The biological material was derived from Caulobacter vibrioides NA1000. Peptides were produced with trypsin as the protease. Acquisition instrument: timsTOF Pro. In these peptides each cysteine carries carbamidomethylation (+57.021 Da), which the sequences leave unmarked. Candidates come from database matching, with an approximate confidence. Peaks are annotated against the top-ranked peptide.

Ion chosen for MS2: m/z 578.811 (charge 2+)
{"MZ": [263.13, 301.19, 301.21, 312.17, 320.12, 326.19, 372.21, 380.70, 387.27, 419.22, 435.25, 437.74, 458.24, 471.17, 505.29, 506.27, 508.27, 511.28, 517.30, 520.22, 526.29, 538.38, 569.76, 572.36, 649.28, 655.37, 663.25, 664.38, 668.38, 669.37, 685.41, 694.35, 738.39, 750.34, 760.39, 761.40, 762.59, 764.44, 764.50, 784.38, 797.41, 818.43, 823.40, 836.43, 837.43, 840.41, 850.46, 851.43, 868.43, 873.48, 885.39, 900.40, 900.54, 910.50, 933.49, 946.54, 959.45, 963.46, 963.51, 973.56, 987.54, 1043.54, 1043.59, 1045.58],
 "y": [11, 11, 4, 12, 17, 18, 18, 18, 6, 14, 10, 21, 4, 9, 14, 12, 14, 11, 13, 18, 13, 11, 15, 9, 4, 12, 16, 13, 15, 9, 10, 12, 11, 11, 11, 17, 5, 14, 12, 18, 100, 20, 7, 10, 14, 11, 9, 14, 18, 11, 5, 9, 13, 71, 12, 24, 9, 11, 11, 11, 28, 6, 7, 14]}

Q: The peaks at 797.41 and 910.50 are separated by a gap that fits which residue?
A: Here the gap is 113.09, a match for leucine or isoleucine (L/I) with its residue mass of 113.08.

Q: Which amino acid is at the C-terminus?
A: Glutamate (E)

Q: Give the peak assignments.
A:
* 458.24 = b4
* 668.38 = b6
* 797.41 = b7
* 910.50 = b8
* 505.29 = b9²⁺
* 312.17 = b3-NH3

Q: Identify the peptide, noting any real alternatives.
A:
  TRAEPLEIVE, probability 0.98

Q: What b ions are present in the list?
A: b4, b6, b7, b8 and b9.

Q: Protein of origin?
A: Segregation and condensation protein A (scpA, A0A0H3C8X5), residues 265 to 274.